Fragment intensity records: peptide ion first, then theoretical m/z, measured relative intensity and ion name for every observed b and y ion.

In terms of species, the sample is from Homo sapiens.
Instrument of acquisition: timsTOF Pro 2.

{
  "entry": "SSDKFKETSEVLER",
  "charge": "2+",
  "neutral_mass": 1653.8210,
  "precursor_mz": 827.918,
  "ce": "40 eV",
  "peak_list": [[417.246,612,"y3"],[565.262,816,"b5"],[822.399,550,"b7"],[962.479,999,"y8"],[1090.574,245,"y9"],[1237.642,999,"y10"]]
}

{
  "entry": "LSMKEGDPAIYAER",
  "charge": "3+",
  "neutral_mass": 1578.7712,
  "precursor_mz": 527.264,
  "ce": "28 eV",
  "peak_list": [[375.199,447,"y3"],[381.179,335,"b7++"],[429.705,217,"b8++"],[460.259,223,"b4"],[465.223,577,"b9++"],[521.766,192,"b10++"],[538.262,999,"y4"],[589.301,68,"b5"],[646.323,186,"b6"],[651.346,571,"y5"],[722.383,205,"y6"],[733.851,596,"y13++"],[761.350,484,"b7"],[819.436,149,"y7"],[929.440,379,"b9"],[991.484,304,"y9"],[1042.524,161,"b10"],[1120.527,168,"y10"]]
}

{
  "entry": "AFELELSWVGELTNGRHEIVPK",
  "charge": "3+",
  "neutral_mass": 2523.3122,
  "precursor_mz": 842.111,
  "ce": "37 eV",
  "peak_list": [[244.166,456,"y2"],[348.155,456,"b3"],[461.239,193,"b4"],[590.282,631,"b5"],[632.362,386,"y11++"],[703.366,614,"b6"],[725.394,175,"y13++"],[774.928,789,"y14++"],[790.398,193,"b7"],[867.968,999,"y15++"],[911.484,421,"y16++"],[968.026,438,"y17++"],[1032.547,508,"y18++"],[1049.585,701,"y9"],[1263.717,350,"y11"]]
}

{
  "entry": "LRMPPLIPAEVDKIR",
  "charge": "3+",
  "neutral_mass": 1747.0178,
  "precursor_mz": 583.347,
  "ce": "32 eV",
  "peak_list": [[401.233,218,"b3"],[415.740,999,"y7++"],[416.298,435,"y3"],[464.267,701,"y8++"],[498.286,435,"b4"],[531.325,258,"y4"],[595.338,97,"b5"],[630.393,362,"y5"],[708.423,942,"b6"],[759.436,508,"y6"],[821.507,282,"b7"],[830.473,97,"y7"],[927.526,346,"y8"]]
}

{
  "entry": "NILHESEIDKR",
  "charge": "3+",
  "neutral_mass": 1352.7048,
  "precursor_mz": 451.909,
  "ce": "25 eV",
  "peak_list": [[303.214,686,"y2"],[418.241,149,"y3"],[507.254,447,"y8++"],[531.325,194,"y4"],[563.796,224,"y9++"],[607.320,358,"b5"],[876.442,999,"y7"]]
}

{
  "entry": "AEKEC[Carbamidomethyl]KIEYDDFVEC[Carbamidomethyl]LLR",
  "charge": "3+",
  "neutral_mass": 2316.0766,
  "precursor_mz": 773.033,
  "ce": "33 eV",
  "peak_list": [[288.203,666,"y2"],[329.182,454,"b3"],[345.684,373,"y5++"],[401.287,515,"y3"],[458.225,767,"b4"],[494.742,434,"b8++"],[561.318,626,"y4"],[576.274,868,"b9++"],[618.255,101,"b5"],[633.787,525,"b10++"],[690.360,848,"y5"],[691.301,323,"b11++"],[746.350,494,"b6"],[764.835,262,"b12++"],[786.374,333,"y12++"],[789.429,585,"y6"],[814.369,565,"b13++"],[878.890,969,"b14++"],[930.437,323,"y14++"],[936.497,121,"y7"],[958.906,101,"b15++"],[988.477,282,"b8"],[994.958,242,"y15++"],[1015.448,252,"b16++"],[1051.524,464,"y8"],[1059.006,999,"y16++"],[1151.540,293,"b9"],[1166.551,747,"y9"],[1329.614,686,"y10"]]
}

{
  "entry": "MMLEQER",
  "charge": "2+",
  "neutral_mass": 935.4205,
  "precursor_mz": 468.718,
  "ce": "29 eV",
  "peak_list": [[263.088,599,"b2"],[376.172,555,"b3"],[432.220,766,"y3"],[561.263,278,"y4"],[674.347,999,"y5"],[805.387,144,"y6"]]
}

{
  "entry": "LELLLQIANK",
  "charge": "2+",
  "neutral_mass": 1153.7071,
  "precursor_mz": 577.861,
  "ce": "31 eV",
  "peak_list": [[243.134,479,"b2"],[261.156,712,"y2"],[332.193,753,"y3"],[356.218,999,"b3"],[445.277,835,"y4"],[469.302,547,"b4"],[573.336,985,"y5"],[582.386,342,"b5"],[686.420,698,"y6"],[710.445,329,"b6"],[799.504,725,"y7"],[912.588,370,"y8"],[1041.630,643,"y9"]]
}

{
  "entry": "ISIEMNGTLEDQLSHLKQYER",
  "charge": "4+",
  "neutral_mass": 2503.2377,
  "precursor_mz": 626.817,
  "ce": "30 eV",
  "peak_list": [[362.193,581,"y5++"],[443.250,133,"b4"],[467.225,489,"y3"],[487.264,877,"y7++"],[530.780,235,"y8++"],[587.322,612,"y9++"],[595.283,999,"y4"],[651.352,581,"y10++"],[688.333,224,"b6"],[708.865,581,"y11++"],[723.378,265,"y5"],[773.386,754,"y12++"],[829.928,469,"y13++"],[836.462,112,"y6"],[846.403,245,"b8"],[880.452,438,"y14++"],[908.963,479,"y15++"],[965.984,673,"y16++"],[973.521,204,"y7"],[1031.505,296,"y17++"],[1060.553,214,"y8"],[1096.026,510,"y18++"],[1173.637,102,"y9"],[1301.696,112,"y10"],[1658.850,438,"y13"]]
}

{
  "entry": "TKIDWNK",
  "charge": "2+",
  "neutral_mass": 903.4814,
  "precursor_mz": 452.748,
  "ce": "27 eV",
  "peak_list": [[230.150,45,"b2"],[261.156,215,"y2"],[343.234,185,"b3"],[447.235,472,"y3"],[458.261,277,"b4"],[562.262,517,"y4"],[644.340,80,"b5"],[675.346,999,"y5"],[758.383,64,"b6"],[803.441,65,"y6"]]
}